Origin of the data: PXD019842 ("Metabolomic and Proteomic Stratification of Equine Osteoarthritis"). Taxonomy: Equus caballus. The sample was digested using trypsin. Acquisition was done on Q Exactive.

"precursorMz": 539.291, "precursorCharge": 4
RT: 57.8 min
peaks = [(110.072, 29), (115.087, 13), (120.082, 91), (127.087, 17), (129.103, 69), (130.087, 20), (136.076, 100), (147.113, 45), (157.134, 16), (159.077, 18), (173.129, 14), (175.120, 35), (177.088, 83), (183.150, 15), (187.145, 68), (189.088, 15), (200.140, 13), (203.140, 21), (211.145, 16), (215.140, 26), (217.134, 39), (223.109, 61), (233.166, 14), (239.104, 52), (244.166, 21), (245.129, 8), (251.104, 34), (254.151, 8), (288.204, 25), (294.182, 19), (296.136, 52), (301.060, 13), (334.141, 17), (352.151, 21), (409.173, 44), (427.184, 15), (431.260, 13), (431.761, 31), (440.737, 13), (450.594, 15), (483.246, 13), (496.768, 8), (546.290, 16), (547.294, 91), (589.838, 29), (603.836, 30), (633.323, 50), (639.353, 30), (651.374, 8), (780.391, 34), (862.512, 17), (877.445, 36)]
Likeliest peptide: (cam)-THVESLRVNLAPFSEELR
Conf.: possible, 55%
Competing matches: TH(cam)VESLRVNLAPFSEELR (unlikely, 30%)
Precursor neutral mass: 2153.135 Da
Peaks accounted for (best match): 175.120 (y1), 288.204 (y2), 546.290 (y4), 633.323 (y5), 780.391 (y6), 877.445 (y7), 159.077 (b1), 296.136 (b2), 440.737 (b7^2+), 547.294 (b9^2+), 603.836 (b10^2+), 639.353 (b11^2+), 110.072 (Imm-H), 120.082 (Imm-F)